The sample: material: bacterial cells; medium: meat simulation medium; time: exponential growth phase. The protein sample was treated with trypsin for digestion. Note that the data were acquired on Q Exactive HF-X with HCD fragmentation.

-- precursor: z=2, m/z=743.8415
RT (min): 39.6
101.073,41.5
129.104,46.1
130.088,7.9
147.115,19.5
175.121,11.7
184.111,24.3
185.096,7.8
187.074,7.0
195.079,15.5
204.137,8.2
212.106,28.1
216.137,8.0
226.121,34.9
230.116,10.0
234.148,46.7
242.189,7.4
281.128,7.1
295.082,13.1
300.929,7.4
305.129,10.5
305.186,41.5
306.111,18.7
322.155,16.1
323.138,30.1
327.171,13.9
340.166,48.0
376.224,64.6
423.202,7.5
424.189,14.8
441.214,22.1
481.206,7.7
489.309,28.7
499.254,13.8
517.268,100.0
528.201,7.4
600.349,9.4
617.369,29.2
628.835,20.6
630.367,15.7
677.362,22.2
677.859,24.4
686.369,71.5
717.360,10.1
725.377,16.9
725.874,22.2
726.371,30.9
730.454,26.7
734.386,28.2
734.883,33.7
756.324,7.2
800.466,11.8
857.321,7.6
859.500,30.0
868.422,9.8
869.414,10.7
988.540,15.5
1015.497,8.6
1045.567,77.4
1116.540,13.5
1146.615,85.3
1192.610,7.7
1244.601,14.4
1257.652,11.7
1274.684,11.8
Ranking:
1) M[Oxidation]M[Oxidation]GDGYAVIPTDGK, probability 90%
Modifications: oxidation on M1 and oxidation on M2
Chemical formula: C62H99N15O23S2
Calculated monoisotopic mass: 1485.6480 Da
Precursor mass error: +13.8 ppm
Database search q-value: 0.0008
Source protein: PTS N-acetylglucosamine transporter subunit IIABC (CKN69_05690, A0A5E9H5C4)
Position in protein: 44-57
Stretches of unproven order: G3-Y6, A7-V8, P10-D12
Peak labels: y1-H2O+ = 129.104, y1-NH3+ = 130.088, y1+ = 147.115, y2+ = 204.137, b2+ = 295.082, y5-H2O+ = 499.254, y5+ = 517.268, y8+ = 800.466, b8+ = 857.321, y12+ = 1192.610